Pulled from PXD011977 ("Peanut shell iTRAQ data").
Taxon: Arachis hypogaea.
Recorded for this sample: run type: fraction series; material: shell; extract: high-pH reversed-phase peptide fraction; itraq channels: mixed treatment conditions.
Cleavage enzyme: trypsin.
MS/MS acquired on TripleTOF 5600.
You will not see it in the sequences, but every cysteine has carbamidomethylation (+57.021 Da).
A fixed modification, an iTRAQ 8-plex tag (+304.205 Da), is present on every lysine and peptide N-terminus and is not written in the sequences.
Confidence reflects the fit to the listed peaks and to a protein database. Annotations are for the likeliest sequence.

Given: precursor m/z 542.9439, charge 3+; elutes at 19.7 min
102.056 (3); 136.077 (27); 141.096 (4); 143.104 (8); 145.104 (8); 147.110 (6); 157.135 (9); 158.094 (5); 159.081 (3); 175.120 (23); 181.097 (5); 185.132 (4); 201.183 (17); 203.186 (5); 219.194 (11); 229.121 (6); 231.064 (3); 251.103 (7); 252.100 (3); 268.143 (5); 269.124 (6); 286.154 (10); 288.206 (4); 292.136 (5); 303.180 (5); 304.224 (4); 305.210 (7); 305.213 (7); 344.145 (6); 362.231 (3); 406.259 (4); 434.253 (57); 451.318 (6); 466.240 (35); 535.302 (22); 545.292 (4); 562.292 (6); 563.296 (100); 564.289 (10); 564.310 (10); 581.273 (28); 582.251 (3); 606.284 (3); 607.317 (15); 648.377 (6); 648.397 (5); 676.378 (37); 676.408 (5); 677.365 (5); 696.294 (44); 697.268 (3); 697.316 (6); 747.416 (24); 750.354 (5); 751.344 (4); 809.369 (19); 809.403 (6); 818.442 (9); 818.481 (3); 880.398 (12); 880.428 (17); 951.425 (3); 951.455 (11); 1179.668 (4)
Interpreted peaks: 175.120 is y1 +R, 303.180 is y2 +Q, 466.240 is y3 +Y, 581.273 is y4 +D, 696.294 is y5 +D, 809.369 is y6 +L, 880.428 is y7 +A, 951.455 is y8 +A, 434.253 is b1 +E, 563.296 is b2 +E, 676.378 is b3 +I, 747.416 is b4 +A, 818.442 is b5 +A, 158.094 is y1-NH3, 286.154 is y2-NH3, 545.292 is b2-H2O, 406.259 is a1, 535.302 is a2, 648.377 is a3, 344.145 is LDD internal, 102.056 is imm. E, 136.077 is imm. Y, 305.213 is intact tag
Call: EEIAALDDYQR
Assignment confidence: 0.99
Elemental formula: C63[13C]7H111N18[15N]O25
Precursor error: -6.4 ppm
Matched intensity: 67%
Cleavages seen: 10 of 10
Precursor neutral mass: 1625.810 Da